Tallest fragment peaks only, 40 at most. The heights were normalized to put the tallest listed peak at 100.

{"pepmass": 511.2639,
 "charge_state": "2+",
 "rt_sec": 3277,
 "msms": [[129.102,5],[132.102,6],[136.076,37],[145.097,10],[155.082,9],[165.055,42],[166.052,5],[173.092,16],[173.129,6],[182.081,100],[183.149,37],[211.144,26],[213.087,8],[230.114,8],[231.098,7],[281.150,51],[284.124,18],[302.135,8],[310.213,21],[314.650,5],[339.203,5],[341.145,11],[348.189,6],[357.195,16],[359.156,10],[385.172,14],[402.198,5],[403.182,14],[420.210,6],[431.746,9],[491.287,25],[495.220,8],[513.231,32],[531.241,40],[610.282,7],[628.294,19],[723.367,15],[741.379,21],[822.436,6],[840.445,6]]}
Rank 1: ATETQPIVY (99%)
PTMs: none; Share of listed intensity explained: 83%; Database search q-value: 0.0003
Marked peaks: imm(Y) (136.076); a(2) (145.097); b(2)-H2O (155.082); b(2) (173.092); y(1) (182.081); internal PI-CO (183.149); internal PI (211.144); internal TE-H2O (213.087); internal TQ (230.114); internal TE (231.098); y(2) (281.150); b(3)-H2O (284.124); b(3) (302.135); internal PIV (310.213); internal QPI (339.203); internal ETQ-H2O (341.145); internal ETQ (359.156); b(4)-H2O (385.172); b(4) (403.182); y(4) (491.287); b(5)-H2O (513.231); b(5) (531.241); b(6)-H2O (610.282); b(6) (628.294); b(7)-H2O (723.367); b(7) (741.379); b(8)-H2O (822.436); b(8) (840.445)

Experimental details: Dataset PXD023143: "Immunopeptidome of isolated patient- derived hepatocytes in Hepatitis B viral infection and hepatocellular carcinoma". Sample species: Homo sapiens. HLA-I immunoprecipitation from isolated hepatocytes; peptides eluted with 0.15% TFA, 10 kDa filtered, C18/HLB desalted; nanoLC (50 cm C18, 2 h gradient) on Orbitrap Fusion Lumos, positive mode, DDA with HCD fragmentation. Sample conditions: extract: HLA-I bound peptides (immunoprecipitation). Digestion protocol: none (no protease). The measurements used Orbitrap Fusion Lumos as the mass spectrometer and HCD for fragmentation.